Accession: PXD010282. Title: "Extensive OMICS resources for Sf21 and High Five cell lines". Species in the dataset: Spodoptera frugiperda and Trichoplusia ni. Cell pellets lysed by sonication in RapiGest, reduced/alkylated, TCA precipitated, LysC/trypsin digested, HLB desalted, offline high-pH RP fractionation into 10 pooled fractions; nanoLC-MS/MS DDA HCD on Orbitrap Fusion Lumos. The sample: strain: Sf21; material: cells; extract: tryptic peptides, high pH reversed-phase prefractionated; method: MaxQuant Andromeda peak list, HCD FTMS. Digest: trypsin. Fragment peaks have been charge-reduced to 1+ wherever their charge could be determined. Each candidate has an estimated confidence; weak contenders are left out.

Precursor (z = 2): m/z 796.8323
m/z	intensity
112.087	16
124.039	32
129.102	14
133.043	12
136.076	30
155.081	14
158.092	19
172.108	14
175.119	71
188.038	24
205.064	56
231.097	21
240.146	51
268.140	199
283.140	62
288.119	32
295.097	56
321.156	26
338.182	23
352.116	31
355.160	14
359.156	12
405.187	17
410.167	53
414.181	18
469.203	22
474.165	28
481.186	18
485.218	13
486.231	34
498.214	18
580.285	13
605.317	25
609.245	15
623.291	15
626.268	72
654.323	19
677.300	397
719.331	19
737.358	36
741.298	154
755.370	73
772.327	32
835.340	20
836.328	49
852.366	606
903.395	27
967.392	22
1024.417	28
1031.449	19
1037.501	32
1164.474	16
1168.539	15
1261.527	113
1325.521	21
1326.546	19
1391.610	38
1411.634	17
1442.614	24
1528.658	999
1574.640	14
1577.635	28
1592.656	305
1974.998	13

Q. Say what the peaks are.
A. y1 +R 175.119; y2 +Y 338.182; y3 +C[Carbamidomethyl] 498.214; y6 +PEQ 852.366; y8 +GD 1024.417; y11 +PGM[Oxidation] 1325.521; b2 +[Gln->pyro-Glu]-QR 268.140; b6 626.268; b7 +D 741.298; b9 +PE 967.392; y1-NH3 158.092; y2-NH3 321.156; y3-NH3 481.186; y6-NH3 835.340; y10-CH4SO 1164.474; y11-CH4SO 1261.527; b4-NH3 405.187; b6-NH3 609.245; b7-CH4SO 677.300; b9-CH4SO 903.395; b10-CH4SO 1031.449; a2 240.146; prec 1592.656; internal PEQ 355.160; internal PGM[Oxidation]GD 474.165; R-NH3 immonium 112.087; C(cam) immonium 133.043; Y immonium 136.076

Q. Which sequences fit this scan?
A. [Gln->pyro-Glu]-QRPGM[Oxidation]GDPEQC[Carbamidomethyl]YR
Confidence: 99%

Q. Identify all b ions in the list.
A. b2, b6, b7 and b9.

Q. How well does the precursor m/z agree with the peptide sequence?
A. The calculated m/z comes out at 796.8327, for an error of -0.4 ppm.